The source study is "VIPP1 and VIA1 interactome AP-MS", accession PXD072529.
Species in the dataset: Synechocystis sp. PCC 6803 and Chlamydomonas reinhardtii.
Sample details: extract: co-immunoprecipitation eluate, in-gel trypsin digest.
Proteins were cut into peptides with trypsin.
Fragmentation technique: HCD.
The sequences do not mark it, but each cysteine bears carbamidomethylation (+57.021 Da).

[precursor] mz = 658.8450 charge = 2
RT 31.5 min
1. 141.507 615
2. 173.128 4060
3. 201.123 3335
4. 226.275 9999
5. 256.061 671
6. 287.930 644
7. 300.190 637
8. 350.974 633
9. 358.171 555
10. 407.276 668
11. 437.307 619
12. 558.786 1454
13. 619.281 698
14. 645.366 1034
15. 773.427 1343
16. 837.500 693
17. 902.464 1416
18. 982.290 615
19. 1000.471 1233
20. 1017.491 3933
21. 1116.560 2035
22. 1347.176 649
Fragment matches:
* 645.366 = y5
* 773.427 = y6 +Q
* 902.464 = y7 +E
* 1017.491 = y8 +D
* 1116.560 = y9 +V
* 558.786 = y9(2+)
* 201.123 = b2 +SL
* 300.190 = b3 +V
* 1000.471 = y8-NH3
* 173.128 = a2
Ranked matches:
1. SLVDEQENVKR (99%)
Mods: none
Theoretical neutral mass: 1315.6732 Da
Observed mass: 1315.675 Da
Order not fixed by the main ion series: S1-L2, E7-R11